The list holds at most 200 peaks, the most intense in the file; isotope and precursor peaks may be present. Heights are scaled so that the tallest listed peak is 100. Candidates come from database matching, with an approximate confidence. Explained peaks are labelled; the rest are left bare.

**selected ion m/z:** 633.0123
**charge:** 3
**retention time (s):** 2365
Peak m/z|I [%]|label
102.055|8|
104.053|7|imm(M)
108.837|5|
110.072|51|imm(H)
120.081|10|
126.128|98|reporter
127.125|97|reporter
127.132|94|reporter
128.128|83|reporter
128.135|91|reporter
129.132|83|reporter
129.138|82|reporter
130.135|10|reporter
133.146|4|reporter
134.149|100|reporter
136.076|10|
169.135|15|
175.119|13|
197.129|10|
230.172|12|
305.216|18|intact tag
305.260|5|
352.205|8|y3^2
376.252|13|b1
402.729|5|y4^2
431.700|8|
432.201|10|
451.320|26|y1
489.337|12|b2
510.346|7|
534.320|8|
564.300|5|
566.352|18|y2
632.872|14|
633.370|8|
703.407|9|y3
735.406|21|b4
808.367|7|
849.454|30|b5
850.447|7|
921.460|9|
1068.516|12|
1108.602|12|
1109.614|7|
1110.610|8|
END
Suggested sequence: (tmtpro)-AIMDNLMTHDK(tmtpro)
Assignment confidence: 0.99
Modified residues: a TMTpro tag on the N-terminus and a TMTpro tag on K11
Theoretical neutral mass: 1896.0094 Da
Precursor mass error: +3.0 ppm
Intensity explained: 82%
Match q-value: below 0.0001
Observed mass: 1896.015 Da
Stretches of unproven order: M3-D4, L6-M7

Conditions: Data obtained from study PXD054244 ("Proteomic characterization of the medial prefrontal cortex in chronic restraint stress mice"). Organism(s): Mus musculus. Experimental condition: material: medial prefrontal cortex. Proteins were subjected to digestion with trypsin. The measurements were made on Orbitrap Fusion Lumos.